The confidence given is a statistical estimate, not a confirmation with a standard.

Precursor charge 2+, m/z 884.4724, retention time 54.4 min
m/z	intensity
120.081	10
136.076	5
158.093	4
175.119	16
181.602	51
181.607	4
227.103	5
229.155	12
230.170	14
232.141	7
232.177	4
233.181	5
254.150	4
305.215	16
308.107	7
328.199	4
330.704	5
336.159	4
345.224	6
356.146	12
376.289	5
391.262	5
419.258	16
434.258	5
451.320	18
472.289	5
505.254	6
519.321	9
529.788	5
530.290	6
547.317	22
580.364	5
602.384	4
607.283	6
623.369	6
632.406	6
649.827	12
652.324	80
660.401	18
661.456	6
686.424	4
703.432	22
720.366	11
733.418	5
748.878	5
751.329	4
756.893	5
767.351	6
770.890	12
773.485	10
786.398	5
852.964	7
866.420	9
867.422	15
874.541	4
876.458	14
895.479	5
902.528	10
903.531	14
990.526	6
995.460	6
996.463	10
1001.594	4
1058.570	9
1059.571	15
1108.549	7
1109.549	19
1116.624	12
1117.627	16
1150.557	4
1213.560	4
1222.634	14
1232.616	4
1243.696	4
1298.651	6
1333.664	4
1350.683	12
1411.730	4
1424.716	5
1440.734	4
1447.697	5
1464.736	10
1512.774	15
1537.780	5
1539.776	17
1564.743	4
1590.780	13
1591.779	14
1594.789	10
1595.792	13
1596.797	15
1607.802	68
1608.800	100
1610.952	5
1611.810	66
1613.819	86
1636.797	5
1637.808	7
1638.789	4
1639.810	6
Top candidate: (+304.21)-NQLLEVDFC(+57.02)IGR
How sure: confident
Modifications: a TMTpro tag on the N-terminus and carbamidomethylation on C9 | Elemental formula: C71[13C]7H127N19[15N]2O23S | Monoisotopic mass: 1766.9310 Da | Mass error: -0.4 ppm | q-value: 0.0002 | Species: Mus musculus | Observed mass: 1766.930 Da | Order not shown by the fragments: none
Marked peaks: y5 652.324, b2 547.317, b3 660.401, y1 175.119, b7 M+1 1117.627, b1 419.258, tag ion 305.215, b7 1116.624, imm F 120.081, b4 773.485, b5 902.528, a2 519.321, y7 866.420, y9 1108.549, y2 232.141, a3 632.406, b2-NH3 530.290, y6 767.351, y4 505.254, y3 345.224, y8 995.460, a1 391.262, y1-NH3 158.093, b6 1001.594, y3-NH3 328.199

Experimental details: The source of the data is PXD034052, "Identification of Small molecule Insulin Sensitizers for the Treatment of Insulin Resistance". The sample material stems from Mus musculus. Sample conditions: multiplex: pooled TMTpro-16plex channels of mixed experimental conditions. Proteolysis was carried out with trypsin. Mass spectrometer Orbitrap Eclipse, fragmentation HCD.